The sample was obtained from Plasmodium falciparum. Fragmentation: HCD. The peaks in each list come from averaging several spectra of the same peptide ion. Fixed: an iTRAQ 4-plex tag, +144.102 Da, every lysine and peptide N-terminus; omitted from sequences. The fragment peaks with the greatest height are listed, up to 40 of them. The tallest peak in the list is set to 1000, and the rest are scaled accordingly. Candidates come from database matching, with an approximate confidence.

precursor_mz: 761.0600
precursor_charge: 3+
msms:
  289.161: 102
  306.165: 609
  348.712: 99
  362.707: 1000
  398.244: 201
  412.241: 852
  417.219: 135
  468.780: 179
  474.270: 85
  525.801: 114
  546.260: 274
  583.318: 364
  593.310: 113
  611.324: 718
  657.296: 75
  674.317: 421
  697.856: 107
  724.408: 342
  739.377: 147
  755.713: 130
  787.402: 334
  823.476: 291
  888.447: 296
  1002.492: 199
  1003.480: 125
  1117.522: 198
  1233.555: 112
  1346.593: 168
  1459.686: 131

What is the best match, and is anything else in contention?
DITHIVINDNNTLQEQNR (0.99)

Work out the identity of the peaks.
y2 289.161; b4 2+ 306.165; b5 2+ 362.707; b6 2+ 412.241; y3 417.219; b7 2+ 468.780; b3 474.270; b8 2+ 525.801; y4 546.260; b9 2+ 583.318; b4-H2O 593.310; b4 611.324; y5-NH3 657.296; y5 674.317; b5 724.408; b12-NH3 2+ 739.377; y6 787.402; b6 823.476; y7 888.447; y8 1002.492; y8 isotope 1003.480

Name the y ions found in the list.
y2, y3, y4, y5, y6, y7 and y8.

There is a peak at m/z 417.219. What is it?
m/z 417.219 is labelled y3, which refers to the last 3 residues (QNR), charge 1+.